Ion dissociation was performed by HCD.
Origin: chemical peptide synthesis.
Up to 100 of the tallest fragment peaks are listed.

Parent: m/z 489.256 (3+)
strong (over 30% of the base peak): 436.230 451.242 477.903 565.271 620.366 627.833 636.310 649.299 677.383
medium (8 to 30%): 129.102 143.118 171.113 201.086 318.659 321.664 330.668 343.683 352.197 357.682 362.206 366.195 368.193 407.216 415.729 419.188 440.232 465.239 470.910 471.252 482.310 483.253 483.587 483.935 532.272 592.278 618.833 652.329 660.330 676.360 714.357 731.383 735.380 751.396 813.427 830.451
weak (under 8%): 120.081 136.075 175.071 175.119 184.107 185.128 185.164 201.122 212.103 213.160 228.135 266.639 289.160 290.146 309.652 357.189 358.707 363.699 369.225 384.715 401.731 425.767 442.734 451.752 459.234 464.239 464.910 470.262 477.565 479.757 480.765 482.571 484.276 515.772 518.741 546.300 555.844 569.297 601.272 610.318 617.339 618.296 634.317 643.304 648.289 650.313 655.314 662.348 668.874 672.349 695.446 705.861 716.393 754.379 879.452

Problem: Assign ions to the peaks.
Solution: 175.119 [y1 +R] | 289.160 [y2 +N] | 436.230 [y3 +F] | 565.271 [y4 +E] | 636.310 [y5 +A] | 318.659 [y5 2+] | 735.380 [y6 +V] | 368.193 [y6 2+] | 546.300 [y9 2+ +RSL] | 627.833 [y10 2+ +Y] | 676.360 [y11 2+ +P] | 212.103 [b2 +NP] | 618.296 [b5 +YRS] | 309.652 [b5 2+] | 731.383 [b6 +L] | 366.195 [b6 2+] | 830.451 [b7 +V] | 415.729 [b7 2+] | 451.242 [b8 2+ +A] | 515.772 [b9 2+ +E] | 618.833 [y10-H2O 2+] | 601.272 [b5-NH3] | 714.357 [b6-NH3] | 357.189 [b6-H2O 2+] | 357.682 [b6-NH3 2+] | 813.427 [b7-NH3] | 407.216 [b7-NH3 2+] | 442.734 [b8-NH3 2+] | 184.107 [a2] | 483.253 [precursor-H2O 3+] | 143.118 [internal VA-CO] | 171.113 [internal VA] | 185.164 [internal LV-CO] | 201.086 [internal AE] | 201.122 [internal SL] | 213.160 [internal LV] | 617.339 [internal PYRSL] | 120.081 [imm. F] | 136.075 [imm. Y] | 483.587 [precursor-H2O 3+ iso1]

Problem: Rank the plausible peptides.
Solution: {"NPYRSLVAEFNR": "99%"}